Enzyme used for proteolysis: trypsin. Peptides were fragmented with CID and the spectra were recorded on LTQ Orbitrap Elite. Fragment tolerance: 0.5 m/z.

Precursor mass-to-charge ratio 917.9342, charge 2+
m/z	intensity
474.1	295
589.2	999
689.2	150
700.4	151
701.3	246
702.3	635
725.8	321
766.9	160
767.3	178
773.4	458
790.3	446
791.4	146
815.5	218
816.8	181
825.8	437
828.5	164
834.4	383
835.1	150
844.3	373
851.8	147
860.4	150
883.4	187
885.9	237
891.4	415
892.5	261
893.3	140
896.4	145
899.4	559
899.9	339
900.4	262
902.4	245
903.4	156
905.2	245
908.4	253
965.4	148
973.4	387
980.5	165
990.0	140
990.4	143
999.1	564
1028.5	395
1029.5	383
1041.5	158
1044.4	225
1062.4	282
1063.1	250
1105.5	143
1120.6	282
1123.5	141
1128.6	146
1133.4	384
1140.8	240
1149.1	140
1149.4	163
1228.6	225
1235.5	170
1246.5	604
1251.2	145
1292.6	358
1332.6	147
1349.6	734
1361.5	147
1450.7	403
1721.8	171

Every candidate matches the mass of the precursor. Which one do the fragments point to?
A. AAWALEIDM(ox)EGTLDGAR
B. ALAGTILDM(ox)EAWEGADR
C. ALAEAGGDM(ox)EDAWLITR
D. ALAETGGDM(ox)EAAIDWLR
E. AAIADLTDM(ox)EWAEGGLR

Option D.

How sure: 99%
Peak labels:
474.1  y3 +WLR
589.2  y4 +D
702.3  y5 +I
773.4  y6 +A
844.3  y7 +A
973.4  y8 +E
1120.6  y9 +M(ox)
1235.5  y10 +D
1292.6  y11 +G
1349.6  y12 +G
1450.7  y13 +T
725.8  y13^2+
790.3  y14^2+ +E
825.8  y15^2+ +A
1062.4  b11
1133.4  b12 +A
1246.5  b13 +I
1361.5  b14 +D
1044.4  b11-18
1228.6  b13-18